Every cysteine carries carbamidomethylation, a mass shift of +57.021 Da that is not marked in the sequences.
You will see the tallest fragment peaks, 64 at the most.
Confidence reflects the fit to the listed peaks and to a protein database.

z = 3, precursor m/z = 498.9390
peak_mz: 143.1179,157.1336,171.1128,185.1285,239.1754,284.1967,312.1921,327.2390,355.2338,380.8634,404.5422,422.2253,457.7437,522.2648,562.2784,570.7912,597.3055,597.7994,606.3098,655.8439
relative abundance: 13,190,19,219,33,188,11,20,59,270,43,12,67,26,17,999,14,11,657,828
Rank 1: ALVAPEAPSEQARR (probable, 90%)
Mods: none | Mass error: +0.1 ppm | Observed mass: 1493.795 Da
Annotated peaks: 570.7912 y10++, 655.8439 y12++, 606.3098 y11++, 185.1285 b2, 157.1336 a2, 284.1967 b3, 457.7437 y8++, 355.2338 b4, 404.5422 y11+++, 522.2648 y9++, 327.2390 a4, 171.1128 VA internal, 562.2784 y10-NH3++, 597.3055 y11-H2O++, 143.1179 VA-CO internal, 422.2253 y7++, 597.7994 y11-NH3++

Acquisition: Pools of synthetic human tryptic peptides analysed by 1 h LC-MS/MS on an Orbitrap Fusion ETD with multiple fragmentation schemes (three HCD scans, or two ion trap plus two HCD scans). Recorded for this sample: run type: standard. How were the ions fragmented? By HCD. Origin: chemical peptide synthesis.